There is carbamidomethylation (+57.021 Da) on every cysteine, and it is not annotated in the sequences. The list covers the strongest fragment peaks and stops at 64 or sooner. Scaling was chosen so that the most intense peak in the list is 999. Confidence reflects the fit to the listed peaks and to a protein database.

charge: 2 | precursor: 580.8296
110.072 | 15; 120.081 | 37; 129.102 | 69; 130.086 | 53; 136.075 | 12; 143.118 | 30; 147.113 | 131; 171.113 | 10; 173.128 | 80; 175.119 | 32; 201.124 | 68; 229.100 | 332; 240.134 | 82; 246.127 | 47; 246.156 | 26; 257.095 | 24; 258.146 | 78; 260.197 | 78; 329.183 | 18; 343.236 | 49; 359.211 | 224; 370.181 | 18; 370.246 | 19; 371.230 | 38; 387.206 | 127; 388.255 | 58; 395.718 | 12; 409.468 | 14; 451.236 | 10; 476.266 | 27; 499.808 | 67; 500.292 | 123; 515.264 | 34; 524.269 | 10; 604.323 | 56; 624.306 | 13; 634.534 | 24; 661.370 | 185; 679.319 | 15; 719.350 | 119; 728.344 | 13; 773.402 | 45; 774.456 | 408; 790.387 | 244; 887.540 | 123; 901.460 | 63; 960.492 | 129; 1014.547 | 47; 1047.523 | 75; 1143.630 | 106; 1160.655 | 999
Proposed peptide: LCILCQILK
Match probability: 75%
Alternative assignments: LCILCIQLK, probability 25%
Measured neutral mass: 1159.645 Da
Peaks accounted for (best match):
m/z 147.11: y1
m/z 260.20: y2
m/z 661.37: y5
m/z 774.46: y6
m/z 887.54: y7
m/z 387.21: b3
m/z 500.29: b4
m/z 901.46: b7
m/z 1014.55: b8
m/z 129.10: y1-H2O
m/z 130.09: y1-NH3
m/z 246.13: a2
m/z 359.21: a3
m/z 1160.66: precursor
m/z 515.26: int ILCQ

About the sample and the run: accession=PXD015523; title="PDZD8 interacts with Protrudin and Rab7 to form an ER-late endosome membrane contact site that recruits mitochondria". Sample: Homo sapiens. DSP-crosslinked HCT116 lysates; antibody pull-down on protein G magnetic beads, on-column trypsin digestion, C18 StageTips; 50 cm PepMap column, 140 min gradient, Q Exactive Plus, data-dependent top-10 HCD; MaxQuant/Andromeda peak lists. Sample details: strain: HCT116; material: cells; treatment: DSP crosslinking; extract: immunoprecipitation, on-bead tryptic digest. Cleavage enzyme: trypsin. The instrument in this experiment was Q Exactive Plus. Peaks come from MaxQuant's processed lists, in which most multiply charged fragments are given as 1+.